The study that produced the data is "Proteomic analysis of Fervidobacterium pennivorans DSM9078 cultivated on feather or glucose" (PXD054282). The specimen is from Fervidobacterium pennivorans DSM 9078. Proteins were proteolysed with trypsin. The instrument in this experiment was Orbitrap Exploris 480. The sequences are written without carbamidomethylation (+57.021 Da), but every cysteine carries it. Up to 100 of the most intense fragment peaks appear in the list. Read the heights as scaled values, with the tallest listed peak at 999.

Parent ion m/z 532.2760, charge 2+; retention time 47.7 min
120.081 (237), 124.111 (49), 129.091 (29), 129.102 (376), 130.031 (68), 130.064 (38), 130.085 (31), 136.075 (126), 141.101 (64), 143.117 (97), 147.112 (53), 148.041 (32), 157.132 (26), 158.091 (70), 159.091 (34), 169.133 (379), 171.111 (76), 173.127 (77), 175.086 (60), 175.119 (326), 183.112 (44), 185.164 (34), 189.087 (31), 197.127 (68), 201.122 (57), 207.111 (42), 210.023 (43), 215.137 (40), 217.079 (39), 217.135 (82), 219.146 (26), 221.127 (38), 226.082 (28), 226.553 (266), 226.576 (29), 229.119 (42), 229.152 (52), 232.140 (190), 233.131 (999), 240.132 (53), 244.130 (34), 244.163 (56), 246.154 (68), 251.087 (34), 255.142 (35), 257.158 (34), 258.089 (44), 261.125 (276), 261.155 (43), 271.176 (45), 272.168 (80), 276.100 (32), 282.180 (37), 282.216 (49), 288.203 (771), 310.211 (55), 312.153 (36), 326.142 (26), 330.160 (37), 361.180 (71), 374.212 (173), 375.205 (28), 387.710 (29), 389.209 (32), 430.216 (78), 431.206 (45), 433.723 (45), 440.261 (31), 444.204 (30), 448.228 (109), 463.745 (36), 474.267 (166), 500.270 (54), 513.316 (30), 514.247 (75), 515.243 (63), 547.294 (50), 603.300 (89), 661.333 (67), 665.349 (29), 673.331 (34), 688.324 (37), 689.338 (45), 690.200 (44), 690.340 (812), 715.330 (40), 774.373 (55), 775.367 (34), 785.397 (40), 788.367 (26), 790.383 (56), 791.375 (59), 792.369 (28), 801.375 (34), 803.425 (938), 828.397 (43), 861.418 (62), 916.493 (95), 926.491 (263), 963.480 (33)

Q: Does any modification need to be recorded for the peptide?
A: Yes, as follows: oxidation on M1.

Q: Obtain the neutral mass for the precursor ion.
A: 1062.537 Da, obtained as 2 × (m/z − 1.00728).

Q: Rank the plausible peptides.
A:
1. M(+15.99)IISELEGR: 99%

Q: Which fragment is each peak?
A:
  175.12 y1
  232.14 y2
  361.18 y3
  474.27 y4
  603.30 y5
  690.34 y6
  803.43 y7
  916.49 y8
  261.13 b2
  374.21 b3
  158.09 y1-NH3
  229.12 y4-NH3++
  197.13 b2-CH4SO
  310.21 b3-CH4SO
  233.13 a2
  173.13 int. IS-CO
  183.11 int. IS-H2O
  201.12 int. IS